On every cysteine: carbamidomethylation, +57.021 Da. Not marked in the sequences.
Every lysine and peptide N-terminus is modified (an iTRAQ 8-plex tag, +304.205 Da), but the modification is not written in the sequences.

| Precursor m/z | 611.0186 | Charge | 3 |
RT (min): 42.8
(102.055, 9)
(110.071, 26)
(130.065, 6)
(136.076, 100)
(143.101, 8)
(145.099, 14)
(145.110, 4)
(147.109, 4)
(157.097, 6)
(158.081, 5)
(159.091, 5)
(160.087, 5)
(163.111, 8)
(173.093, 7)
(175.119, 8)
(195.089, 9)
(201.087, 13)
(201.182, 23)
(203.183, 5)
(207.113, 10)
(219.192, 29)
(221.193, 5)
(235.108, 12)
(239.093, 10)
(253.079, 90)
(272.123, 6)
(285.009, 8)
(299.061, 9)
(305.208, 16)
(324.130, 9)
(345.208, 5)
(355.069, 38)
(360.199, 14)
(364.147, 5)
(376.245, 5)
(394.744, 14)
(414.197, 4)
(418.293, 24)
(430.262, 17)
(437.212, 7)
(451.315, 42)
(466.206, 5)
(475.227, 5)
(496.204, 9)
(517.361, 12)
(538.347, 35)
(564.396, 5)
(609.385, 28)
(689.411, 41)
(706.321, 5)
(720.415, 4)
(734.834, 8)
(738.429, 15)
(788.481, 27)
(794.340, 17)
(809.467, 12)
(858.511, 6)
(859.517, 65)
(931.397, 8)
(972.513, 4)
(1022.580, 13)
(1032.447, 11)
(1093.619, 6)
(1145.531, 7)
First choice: LVGDVAYAEASK
P(correct): 99%
Mods: only the fixed ones | Elemental formula: C68[13C]14H135N19[15N]2O25 | Bond coverage: 10 of 11 | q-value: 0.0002 | Neutral mass: 1830.034 Da
Peaks accounted for: 451.32 [y1+ +K]; 538.35 [y2+ +S]; 609.39 [y3+ +A]; 738.43 [y4+ +E]; 809.47 [y5+ +A]; 972.51 [y6+ +Y]; 418.29 [b1+ +L]; 517.36 [b2+ +V]; 689.41 [b4+ +GD]; 788.48 [b5+ +V]; 859.52 [b6+ +A]; 1022.58 [b7+ +Y]; 1093.62 [b8+ +A]; 720.42 [y4-H2O+]; 157.10 [internal VG]; 173.09 [internal AE-CO]; 201.09 [internal AE]; 207.11 [internal AY-CO]; 235.11 [internal AY]; 272.12 [internal VGD]; 364.15 [internal YAE]; 102.06 [Imm-E]; 136.08 [Imm-Y]

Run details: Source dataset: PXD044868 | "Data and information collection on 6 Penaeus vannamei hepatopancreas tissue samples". The material is from Penaeus vannamei. Recorded for this sample: material: hepatopancreas; treatment: white spot syndrome virus infection; time: 12 h post infection. The proteins were cleaved with trypsin. MS used: Q Exactive HF.